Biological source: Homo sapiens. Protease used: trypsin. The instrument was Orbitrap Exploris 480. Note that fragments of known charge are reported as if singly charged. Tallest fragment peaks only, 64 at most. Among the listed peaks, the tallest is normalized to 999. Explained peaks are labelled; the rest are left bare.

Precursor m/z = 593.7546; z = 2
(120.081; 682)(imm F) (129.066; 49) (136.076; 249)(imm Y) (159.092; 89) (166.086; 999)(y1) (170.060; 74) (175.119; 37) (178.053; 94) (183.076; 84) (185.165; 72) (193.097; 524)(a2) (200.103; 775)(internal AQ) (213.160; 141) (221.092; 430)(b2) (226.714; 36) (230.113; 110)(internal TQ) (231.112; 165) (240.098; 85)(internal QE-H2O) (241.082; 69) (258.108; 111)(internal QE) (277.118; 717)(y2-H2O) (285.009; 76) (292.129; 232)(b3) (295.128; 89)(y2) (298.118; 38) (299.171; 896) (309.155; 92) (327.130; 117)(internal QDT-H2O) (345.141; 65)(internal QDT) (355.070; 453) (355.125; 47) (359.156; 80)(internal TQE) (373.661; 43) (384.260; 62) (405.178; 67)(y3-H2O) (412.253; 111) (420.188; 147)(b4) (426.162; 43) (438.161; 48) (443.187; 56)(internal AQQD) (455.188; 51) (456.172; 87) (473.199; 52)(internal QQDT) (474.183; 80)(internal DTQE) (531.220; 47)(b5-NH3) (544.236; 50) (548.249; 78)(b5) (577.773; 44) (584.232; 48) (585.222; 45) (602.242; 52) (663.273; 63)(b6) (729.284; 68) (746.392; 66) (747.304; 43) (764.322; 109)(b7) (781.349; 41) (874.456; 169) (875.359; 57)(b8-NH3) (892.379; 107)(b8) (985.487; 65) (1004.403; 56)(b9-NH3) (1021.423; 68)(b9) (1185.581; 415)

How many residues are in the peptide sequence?
10 residues in total.

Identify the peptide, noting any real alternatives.
GYAQQDTQEF, 0.99

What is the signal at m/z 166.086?
m/z 166.086 is labelled y1, which refers to the last residue (F), charge 1+.

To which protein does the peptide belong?
Ubiquitin carboxyl-terminal hydrolase 20 (USP20, Q9Y2K6), residues 226 to 235.

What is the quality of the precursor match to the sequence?
The error is +0.7 ppm relative to the theoretical m/z of 593.7542.

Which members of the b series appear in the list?
b2, b3, b4, b5, b6, b7, b8 and b9.